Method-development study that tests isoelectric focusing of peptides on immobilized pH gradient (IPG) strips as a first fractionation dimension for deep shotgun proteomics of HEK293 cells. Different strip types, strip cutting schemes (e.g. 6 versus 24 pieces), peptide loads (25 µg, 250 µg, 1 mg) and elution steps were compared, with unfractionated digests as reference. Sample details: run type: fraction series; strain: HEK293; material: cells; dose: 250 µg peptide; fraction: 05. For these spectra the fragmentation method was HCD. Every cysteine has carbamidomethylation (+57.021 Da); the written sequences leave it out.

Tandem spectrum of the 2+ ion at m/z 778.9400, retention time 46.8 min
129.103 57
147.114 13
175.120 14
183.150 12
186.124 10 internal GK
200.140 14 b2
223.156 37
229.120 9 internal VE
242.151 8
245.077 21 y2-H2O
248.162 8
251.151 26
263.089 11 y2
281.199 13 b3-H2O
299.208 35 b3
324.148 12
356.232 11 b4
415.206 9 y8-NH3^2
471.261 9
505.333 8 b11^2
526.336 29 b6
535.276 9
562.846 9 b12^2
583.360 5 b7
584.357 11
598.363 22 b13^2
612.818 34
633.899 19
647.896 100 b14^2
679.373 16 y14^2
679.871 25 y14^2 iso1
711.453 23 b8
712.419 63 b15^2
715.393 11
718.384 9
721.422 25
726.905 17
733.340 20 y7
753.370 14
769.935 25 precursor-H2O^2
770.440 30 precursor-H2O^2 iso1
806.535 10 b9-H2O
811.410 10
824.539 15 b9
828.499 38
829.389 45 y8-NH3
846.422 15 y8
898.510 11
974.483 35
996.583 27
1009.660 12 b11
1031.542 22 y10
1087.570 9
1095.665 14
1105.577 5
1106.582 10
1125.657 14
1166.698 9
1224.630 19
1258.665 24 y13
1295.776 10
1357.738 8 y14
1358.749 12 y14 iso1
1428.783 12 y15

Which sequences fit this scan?
KAVGGLGKLGKDAVED
Confidence: fairly high, 90%

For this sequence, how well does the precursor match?
Calculated m/z 778.9358 implies an error of +5.4 ppm.

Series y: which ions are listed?
y2, y7, y8, y10, y13, y14 and y15.